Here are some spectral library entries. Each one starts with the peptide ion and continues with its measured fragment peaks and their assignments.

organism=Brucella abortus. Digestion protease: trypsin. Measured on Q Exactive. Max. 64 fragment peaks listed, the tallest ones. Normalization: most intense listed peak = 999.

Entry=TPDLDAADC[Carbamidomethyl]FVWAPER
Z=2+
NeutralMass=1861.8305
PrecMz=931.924
#m/z,norm. int.,Ion
141.103,80,
169.098,211,
171.114,220,a2
175.119,242,y1
185.166,62,
199.109,86,b2
201.125,67,
213.087,412,
215.140,240,
229.118,74,
230.114,206,
233.165,185,
243.135,526,
256.131,88,
258.109,60,int. DAA
261.160,327,
296.125,95,b3-H2O
314.136,591,b3
326.171,99,int. PDL
327.169,110,
328.187,175,
338.208,98,
345.178,999,
356.219,524,
376.186,331,
384.188,110,y3-NH3
399.224,219,a4
401.216,611,y3
427.221,106,b4
441.202,378,int. PDLD
447.258,69,
449.203,64,
455.290,252,
458.263,77,
472.252,508,y4
475.254,613,
489.272,111,
542.245,289,b5
545.326,98,
560.345,113,
588.341,105,
658.331,526,y5
757.405,115,y6
904.467,236,y7
905.488,59,
918.431,58,
967.505,112,
1064.494,457,y8
1082.537,296,
1179.518,412,y9
1250.576,609,y10
1251.561,451,
1297.625,813,
1321.607,523,y11
1322.593,417,
1323.621,65,
1410.709,509,
1436.623,706,y12
1509.779,187,
1549.700,181,y13
1550.688,198,
1664.702,243,
1665.734,206,
Reliability: 99%

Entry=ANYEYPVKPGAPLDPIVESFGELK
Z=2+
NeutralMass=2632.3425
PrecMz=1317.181
#m/z,norm. int.,Ion
129.103,509,y1-H2O
136.076,75,imm Y
186.088,91,b2
197.129,192,int. PV
212.846,169,
260.195,103,y2
293.111,62,int. YE
325.224,664,int. PVK
349.151,118,b3
446.262,97,y4
461.170,82,b4-NH3
478.193,190,b4
488.287,104,int. YPVK
550.334,119,int. PVKPGA
593.332,75,y5
641.256,105,b5
679.375,66,
680.360,229,y6
809.402,250,y7
837.372,80,b7
875.504,74,
997.070,156,y19^2
997.550,230,
1078.573,67,y20^2
1118.608,999,y10
1443.747,225,y13
1444.776,95,
1515.767,451,b14
1516.740,294,
1517.773,72,
1631.791,87,
1668.880,871,y16
1993.091,117,y19
1994.097,223,y19 13C
Reliability: 99%

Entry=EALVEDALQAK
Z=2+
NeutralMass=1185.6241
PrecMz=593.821
#m/z,norm. int.,Ion
120.082,102,
129.103,105,y1-H2O
130.087,22,y1-NH3
147.113,79,y1
155.082,117,
157.134,29,
173.093,317,a2
183.077,175,b2-H2O
185.161,251,
186.169,25,
200.105,20,int. QA
201.092,728,
211.971,59,
213.160,87,int. LV
218.150,157,y2
229.119,76,int. VE
233.166,34,
239.095,60,
242.149,29,int. LQ
268.166,69,
285.011,116,
296.162,187,b3-H2O
299.063,31,
300.157,71,int. DAL
313.187,56,int. ALQ
314.172,213,b3
316.115,79,int. EDA
317.182,17,
328.199,122,y3-H2O
329.181,153,y3-NH3
344.147,25,int. VED
346.211,169,y3
355.070,203,
367.234,107,
383.193,28,
395.229,33,b4-H2O
401.201,23,
411.186,27,
415.182,53,int. VEDA
428.216,34,int. DALQ
429.201,84,int. EDAL
459.293,113,y4
462.271,32,
499.248,24,
528.268,26,
530.332,239,y5
554.315,19,
557.258,54,
610.291,18,
628.305,24,
645.358,375,y6
656.369,84,
670.412,29,
745.423,84,
756.393,149,y7-H2O
757.381,55,y7-NH3
759.855,24,
774.401,999,y7
873.471,588,y8
986.554,165,y9
Reliability: 99%

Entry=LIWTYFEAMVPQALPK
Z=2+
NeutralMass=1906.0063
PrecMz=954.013
#m/z,norm. int.,Ion
130.066,69,
147.113,41,y1
159.092,594,imm W
199.181,189,a2
226.131,162,
227.176,155,b2
244.166,353,y2
253.098,43,
260.140,35,int. WT-CO
270.124,158,int. WT-H2O
288.135,154,int. WT
297.156,338,int. PQA
311.139,38,int. YF
345.219,37,
357.249,112,y3
360.193,36,
368.232,46,
382.247,128,
410.240,426,int. PQAL
413.254,48,b3
433.188,152,int. WTY-H2O
440.181,35,int. YFE
451.198,42,int. WTY
473.277,45,
496.297,117,b4-H2O
509.308,56,
514.306,63,b4
546.269,56,
653.392,999,y6
752.467,185,y7
883.499,161,y8
1065.572,44,y10-H2O
1083.591,239,y10
1230.658,345,y11
1393.721,70,y12
1394.722,105,y12 13C
1494.792,43,
Reliability: 99%

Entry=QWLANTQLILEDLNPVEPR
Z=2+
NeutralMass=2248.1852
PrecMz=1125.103
#m/z,norm. int.,Ion
272.172,879,y2
287.152,323,a2
306.015,307,
315.146,327,b2
597.337,772,y5
824.449,367,y7
938.476,322,b8-NH3
939.484,378,y8
1068.541,423,y9
1181.597,945,y10
1294.692,999,y11
1407.766,506,y12
1682.777,394,
1822.958,313,
1936.031,284,
Reliability: 99%

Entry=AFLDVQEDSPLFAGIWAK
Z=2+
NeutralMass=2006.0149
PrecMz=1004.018
#m/z,norm. int.,Ion
120.082,410,imm F
129.102,64,y1-H2O
147.113,94,y1
187.108,105,
191.119,752,a2
218.150,96,y2
219.114,999,b2
228.135,65,int. VQ
261.159,62,int. FL
273.158,108,
286.139,97,
328.188,61,int. LDV
332.196,212,b3
343.162,86,int. DVQ
376.188,270,int. FLD
404.230,506,y3
433.208,85,
447.223,687,b4
501.277,80,
517.312,73,y4
518.298,203,a5
546.295,210,b5
574.335,332,y5
645.374,446,y6
646.369,98,
792.438,346,y7
800.355,62,
1089.613,528,y10
1204.648,480,y11
1205.627,249,
1333.684,549,y12
1443.726,85,y13-H2O
1444.721,509,y13-NH3
1461.749,357,y13
1462.724,336,
1560.805,104,y14
1561.785,92,
1675.821,113,y15
Reliability: 99%